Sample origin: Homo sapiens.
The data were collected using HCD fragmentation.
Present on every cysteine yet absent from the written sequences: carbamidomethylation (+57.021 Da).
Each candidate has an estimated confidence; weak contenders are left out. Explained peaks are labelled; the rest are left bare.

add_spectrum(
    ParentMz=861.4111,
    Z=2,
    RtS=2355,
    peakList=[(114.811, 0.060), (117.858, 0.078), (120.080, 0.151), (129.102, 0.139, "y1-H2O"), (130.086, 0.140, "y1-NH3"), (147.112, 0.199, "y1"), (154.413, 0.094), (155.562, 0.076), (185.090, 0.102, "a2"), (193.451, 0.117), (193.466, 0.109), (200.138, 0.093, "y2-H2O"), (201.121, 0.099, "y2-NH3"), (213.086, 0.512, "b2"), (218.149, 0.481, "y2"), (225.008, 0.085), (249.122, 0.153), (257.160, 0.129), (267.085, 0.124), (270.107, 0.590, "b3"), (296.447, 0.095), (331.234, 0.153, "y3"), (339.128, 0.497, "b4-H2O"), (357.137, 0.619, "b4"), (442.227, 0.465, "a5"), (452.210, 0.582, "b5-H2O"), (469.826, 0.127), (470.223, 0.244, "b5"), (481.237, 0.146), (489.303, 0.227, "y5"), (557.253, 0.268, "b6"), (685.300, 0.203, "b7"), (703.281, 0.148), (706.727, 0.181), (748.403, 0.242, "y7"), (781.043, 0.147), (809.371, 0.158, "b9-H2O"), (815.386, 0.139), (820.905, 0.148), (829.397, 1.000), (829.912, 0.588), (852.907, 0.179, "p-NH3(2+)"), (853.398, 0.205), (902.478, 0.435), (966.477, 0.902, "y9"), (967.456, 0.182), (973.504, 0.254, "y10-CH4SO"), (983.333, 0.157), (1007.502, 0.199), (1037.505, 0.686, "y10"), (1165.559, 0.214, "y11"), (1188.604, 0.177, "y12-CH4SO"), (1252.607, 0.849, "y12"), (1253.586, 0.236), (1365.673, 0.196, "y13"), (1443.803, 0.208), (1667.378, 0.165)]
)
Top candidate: PDGSLSQAAM(+15.99)MQSALAK, probable; PDGSLSQAAMM(+15.99)QSALAK, unlikely
Positional isomers that this scan does not fully resolve.
Mods: oxidation on M10
Molecular formula: C70H120N20O26S2
Calculated monoisotopic mass: 1720.8124 Da
Error: -2.8 ppm
Share of listed intensity explained: 62%
Cleavages seen: 12 of 16
Source protein: ATP-dependent RNA helicase DHX8 (DHX8, Q14562)